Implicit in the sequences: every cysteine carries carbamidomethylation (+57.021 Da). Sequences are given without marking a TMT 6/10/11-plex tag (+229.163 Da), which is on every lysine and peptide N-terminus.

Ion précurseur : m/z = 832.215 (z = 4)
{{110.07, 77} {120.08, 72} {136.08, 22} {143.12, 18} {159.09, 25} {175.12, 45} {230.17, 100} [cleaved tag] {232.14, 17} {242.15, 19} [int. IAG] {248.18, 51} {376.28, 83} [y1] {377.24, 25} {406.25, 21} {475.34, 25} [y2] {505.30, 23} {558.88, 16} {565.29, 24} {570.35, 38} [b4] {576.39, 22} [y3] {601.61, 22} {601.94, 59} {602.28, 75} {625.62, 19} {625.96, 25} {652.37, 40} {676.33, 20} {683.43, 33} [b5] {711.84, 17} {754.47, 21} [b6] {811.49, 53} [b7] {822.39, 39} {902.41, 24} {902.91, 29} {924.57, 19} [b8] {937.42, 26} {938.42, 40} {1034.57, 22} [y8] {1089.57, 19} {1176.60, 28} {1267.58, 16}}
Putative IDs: {"TPAAIAGLQAGDIITAQAGQTLGSGEQTVK": "fairly high"}
PTMs: only the fixed ones
Chemical formula: C138[13C]8H247N37[15N]2O48
Share of listed intensity explained: 32%
Bond coverage: 9 of 29
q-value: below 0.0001
Observed mass: 3324.831 Da
Order not fixed by the main ion series: T1-A4, Q9-L22, G23-Q27

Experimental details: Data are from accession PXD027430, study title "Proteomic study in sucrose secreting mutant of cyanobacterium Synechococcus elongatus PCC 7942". Sample from Synechococcus elongatus PCC 7942 = FACHB-805. Sample details: strain: PCC 7942. Peptides were produced with trypsin as the protease. Recorded on Q Exactive HF.